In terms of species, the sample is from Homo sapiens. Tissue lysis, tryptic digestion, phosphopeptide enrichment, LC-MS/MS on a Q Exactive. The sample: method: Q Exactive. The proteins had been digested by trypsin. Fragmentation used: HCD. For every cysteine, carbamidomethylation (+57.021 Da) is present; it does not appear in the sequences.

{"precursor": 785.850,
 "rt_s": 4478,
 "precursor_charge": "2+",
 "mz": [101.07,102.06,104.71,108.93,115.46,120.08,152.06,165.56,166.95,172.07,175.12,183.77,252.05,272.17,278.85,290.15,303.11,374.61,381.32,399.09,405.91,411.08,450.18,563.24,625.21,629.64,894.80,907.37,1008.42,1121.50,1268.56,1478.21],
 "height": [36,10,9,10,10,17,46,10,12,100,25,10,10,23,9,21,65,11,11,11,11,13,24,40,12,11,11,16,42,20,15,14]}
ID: [+43.0058]-QMFLTQTDTGDDR
Reliability: highly likely
Other contenders: none
Elemental formula: C63H99N19O26S; Calculated mass: 1569.6729 Da; Bond coverage: 8 of 12; From protein: DNA-dependent protein kinase catalytic subunit (PRKDC, P78527); Residues: 394-406; Measured neutral mass: 1569.685 Da; Residues whose order the peaks leave open: Q6-D8, T9-D11
Peak annotations: y1 = 175.12; y2 = 290.15; y5 = 563.24; y8 = 907.37; y9 = 1008.42; y10 = 1121.50; b1 = 172.07; b2 = 303.11; b3 = 450.18; Q immonium = 101.07; F immonium = 120.08